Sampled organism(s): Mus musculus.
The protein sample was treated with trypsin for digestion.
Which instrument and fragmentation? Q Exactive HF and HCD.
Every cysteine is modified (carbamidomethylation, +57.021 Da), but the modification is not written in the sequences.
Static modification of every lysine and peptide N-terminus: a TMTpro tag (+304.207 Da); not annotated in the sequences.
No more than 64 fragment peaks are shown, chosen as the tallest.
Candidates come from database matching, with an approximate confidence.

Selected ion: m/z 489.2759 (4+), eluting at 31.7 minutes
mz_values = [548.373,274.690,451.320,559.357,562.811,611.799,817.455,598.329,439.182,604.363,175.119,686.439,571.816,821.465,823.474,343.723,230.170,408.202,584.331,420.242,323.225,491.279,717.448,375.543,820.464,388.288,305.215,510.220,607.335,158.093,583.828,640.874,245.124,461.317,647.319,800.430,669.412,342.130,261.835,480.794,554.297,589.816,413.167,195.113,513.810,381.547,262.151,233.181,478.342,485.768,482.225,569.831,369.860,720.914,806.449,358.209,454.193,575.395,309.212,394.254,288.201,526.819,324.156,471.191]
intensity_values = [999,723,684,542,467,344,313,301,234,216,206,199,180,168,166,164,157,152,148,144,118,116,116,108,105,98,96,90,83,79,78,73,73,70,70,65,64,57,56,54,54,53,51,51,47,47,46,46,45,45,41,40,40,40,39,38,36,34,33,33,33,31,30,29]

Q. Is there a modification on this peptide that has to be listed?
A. Yes, record phosphorylation on S3.

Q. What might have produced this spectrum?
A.
  RRS(ph)PPEDAIPK [99%]

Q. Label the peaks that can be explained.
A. y1 at 451.32, y2 at 548.37, y2^2 at 274.69, b1 at 461.32, b2^2 at 309.21, b6^3 at 369.86, b7^2 at 611.80, b7^3 at 408.20, b8^2 at 647.32, b3-H3PO4 at 686.44, b3-H3PO4^2 at 343.72, b7-H3PO4^2 at 562.81, b8-H3PO4^2 at 598.33, int. PP at 195.11, int. PPE at 324.16, int. PED at 342.13, int. PEDA at 413.17, int. PPED at 439.18, int. PPEDA at 510.22, cleaved tag at 305.22

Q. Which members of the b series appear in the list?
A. b1, b2, b6, b7 and b8.